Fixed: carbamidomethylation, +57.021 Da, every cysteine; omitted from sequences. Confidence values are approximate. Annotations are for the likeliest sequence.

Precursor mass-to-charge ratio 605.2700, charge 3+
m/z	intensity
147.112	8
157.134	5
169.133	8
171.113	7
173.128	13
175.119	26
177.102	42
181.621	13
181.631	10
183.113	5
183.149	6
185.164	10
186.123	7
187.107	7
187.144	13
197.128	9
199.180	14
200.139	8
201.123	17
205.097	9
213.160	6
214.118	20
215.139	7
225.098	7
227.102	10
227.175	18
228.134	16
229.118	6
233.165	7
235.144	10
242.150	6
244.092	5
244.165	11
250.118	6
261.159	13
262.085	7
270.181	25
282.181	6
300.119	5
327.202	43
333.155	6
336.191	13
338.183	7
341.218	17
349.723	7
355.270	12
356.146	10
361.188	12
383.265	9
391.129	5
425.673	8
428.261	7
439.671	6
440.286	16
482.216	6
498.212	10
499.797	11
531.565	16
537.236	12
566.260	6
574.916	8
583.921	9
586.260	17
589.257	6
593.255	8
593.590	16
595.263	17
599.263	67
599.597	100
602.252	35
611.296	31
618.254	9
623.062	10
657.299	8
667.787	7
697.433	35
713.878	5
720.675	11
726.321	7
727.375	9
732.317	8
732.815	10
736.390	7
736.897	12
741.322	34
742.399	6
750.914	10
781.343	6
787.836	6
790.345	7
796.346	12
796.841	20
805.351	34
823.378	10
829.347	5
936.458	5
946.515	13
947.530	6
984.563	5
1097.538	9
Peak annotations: none made
Ranking: unassigned
Observed mass: 1812.788 Da

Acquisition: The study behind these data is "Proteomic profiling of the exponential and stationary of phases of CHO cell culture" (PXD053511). Species of origin: Cricetulus griseus. Recorded for this sample: strain: CHO-K1GS (non-antibody producing); material: cell pellet; medium: CD FortiCHO with 4 mM L-glutamine; treatment: cycloheximide before harvest; dose: 100 µg/ml for 5 min; time: 96 h (exponential phase). The protease here was trypsin. Spectra were acquired by HCD fragmentation; the instrument was Orbitrap Eclipse.